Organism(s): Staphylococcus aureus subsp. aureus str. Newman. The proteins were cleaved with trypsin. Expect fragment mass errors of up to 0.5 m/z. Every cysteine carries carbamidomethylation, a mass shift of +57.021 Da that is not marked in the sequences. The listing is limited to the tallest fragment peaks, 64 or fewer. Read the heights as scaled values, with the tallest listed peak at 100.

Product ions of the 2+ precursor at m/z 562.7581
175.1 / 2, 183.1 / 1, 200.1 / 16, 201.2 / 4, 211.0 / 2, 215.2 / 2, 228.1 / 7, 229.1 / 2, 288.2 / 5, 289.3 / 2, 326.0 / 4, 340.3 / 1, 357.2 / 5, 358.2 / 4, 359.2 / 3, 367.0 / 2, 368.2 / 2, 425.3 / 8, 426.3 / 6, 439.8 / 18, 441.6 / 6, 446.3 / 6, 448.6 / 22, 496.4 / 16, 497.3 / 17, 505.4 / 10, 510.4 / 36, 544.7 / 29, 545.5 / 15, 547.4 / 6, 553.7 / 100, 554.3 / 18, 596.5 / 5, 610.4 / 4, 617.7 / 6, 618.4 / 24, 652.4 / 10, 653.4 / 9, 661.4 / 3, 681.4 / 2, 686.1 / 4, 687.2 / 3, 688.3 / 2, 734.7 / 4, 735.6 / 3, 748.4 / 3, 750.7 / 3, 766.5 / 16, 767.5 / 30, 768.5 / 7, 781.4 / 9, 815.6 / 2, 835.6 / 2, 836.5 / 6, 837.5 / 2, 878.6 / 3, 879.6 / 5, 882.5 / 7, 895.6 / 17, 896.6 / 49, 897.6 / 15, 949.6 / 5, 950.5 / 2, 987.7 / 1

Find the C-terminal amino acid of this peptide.
Arginine [R].

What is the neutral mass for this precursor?
Result 1123.502 Da; calc: (m/z − 1.00728) × 2.

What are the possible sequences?
1. ELTYGDSSSR[Label:13C(6)15N(4)] 99%

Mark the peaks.
446.3 (y4) | 553.7 (precursor-H2O++) | 618.4 (y6) | 661.4 (b6-H2O) | 748.4 (b7-H2O) | 766.5 (b7) | 781.4 (y7) | 882.5 (y8)

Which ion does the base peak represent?
m/z 553.7 is precursor-H2O++: the whole peptide after loss of water.